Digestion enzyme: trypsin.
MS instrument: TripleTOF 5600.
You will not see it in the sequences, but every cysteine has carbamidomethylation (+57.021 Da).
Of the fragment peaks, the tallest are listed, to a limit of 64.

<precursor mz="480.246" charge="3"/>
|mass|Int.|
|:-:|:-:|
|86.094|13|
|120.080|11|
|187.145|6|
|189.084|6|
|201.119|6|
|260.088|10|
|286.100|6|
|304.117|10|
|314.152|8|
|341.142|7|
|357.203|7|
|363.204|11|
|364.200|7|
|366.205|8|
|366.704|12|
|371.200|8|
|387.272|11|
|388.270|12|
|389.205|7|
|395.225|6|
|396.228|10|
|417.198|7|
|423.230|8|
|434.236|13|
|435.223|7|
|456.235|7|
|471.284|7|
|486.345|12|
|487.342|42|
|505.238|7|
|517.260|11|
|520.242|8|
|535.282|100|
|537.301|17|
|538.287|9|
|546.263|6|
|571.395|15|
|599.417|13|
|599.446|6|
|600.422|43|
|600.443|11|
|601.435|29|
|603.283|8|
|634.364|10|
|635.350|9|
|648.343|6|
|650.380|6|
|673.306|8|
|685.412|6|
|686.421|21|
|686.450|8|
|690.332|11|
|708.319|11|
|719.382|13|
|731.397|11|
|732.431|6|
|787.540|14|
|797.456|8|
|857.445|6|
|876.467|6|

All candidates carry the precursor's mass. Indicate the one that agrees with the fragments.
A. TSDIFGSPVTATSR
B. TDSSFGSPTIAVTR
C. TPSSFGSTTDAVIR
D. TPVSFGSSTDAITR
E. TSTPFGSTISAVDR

TSDIFGSPVTATSR, option A.

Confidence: near certain
Fragment matches: Imm-L/I (86.094) | Imm-F (120.080) | b2 (189.084) | b3-H2O (286.100) | b3 (304.117) | y7-H2O++ (357.203) | y3 (363.204) | y7++ (366.205) | a4 (389.205) | b4 (417.198) | y4 (434.236) | y5 (535.282) | b5-H2O (546.263) | b6-H2O (603.283) | y6 (634.364) | b7 (708.319) | y7 (731.397) | y9-H2O (857.445)